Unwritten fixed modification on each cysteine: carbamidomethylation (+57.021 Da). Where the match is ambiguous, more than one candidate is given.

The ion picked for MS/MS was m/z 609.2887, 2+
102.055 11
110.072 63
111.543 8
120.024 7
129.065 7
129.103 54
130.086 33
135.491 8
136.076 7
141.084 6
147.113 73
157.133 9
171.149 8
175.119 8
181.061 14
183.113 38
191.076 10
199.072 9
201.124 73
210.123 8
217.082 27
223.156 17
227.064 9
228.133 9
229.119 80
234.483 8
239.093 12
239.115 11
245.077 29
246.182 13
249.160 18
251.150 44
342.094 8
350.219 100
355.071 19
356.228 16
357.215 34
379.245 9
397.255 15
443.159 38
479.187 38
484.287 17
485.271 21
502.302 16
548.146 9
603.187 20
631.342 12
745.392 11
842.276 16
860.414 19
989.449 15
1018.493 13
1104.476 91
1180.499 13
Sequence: IDEDNEQQVK (confidence 0.99)
Mass error: +4.7 ppm
Cleavages seen: 8 of 9
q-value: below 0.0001
Observed mass: 1216.563 Da
Residues the ladder does not order: none
Peak assignments: 102.06 (imm E) | 129.10 (y1-H2O) | 130.09 (y1-NH3) | 147.11 (y1) | 201.12 (a2) | 229.12 (b2) | 246.18 (y2) | 356.23 (y3-H2O) | 357.22 (y3-NH3) | 484.29 (y4-H2O) | 485.27 (y4-NH3) | 502.30 (y4) | 631.34 (y5) | 745.39 (y6) | 860.41 (y7) | 989.45 (y8) | 1104.48 (y9)

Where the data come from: Proteolysis: trypsin. MS used: Q Exactive.